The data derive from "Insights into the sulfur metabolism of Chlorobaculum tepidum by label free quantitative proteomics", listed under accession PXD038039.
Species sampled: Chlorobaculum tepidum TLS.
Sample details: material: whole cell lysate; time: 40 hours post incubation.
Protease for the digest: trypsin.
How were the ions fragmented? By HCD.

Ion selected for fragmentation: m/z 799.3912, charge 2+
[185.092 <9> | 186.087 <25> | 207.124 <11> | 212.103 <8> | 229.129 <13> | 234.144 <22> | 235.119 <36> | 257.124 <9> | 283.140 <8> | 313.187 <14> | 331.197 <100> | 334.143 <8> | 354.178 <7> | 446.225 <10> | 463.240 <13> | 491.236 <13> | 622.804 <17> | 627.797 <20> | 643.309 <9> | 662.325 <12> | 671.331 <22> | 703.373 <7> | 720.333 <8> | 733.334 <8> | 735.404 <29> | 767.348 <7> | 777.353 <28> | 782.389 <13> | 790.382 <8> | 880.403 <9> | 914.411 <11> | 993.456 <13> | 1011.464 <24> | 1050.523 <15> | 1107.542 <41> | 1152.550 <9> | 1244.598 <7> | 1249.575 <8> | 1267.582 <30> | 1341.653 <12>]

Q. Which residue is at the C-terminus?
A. K, lysine.

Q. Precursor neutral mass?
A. It comes to 1596.768 Da, via (m/z − 1.00728) × 2.

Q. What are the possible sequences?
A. GGAAPHGGGAFSGKDPSK (confidence 99%)

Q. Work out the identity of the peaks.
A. internal PS at 185.092, b3 at 186.087, internal PH-CO at 207.124, a4 at 229.129, y2 at 234.144, internal PH at 235.119, b4 at 257.124, y3-H2O at 313.187, y3 at 331.197, b5 at 354.178, y4 at 446.225, a6 at 463.240, b6 at 491.236, y13 2+ at 622.804, y14-H2O 2+ at 662.325, y14 2+ at 671.331, b10 at 733.334, prec-H2O 2+ at 790.382, b11 at 880.403, y11 at 1050.523, y12 at 1107.542, b14 at 1152.550, y13 at 1244.598, b15-H2O at 1249.575, b15 at 1267.582, y14 at 1341.653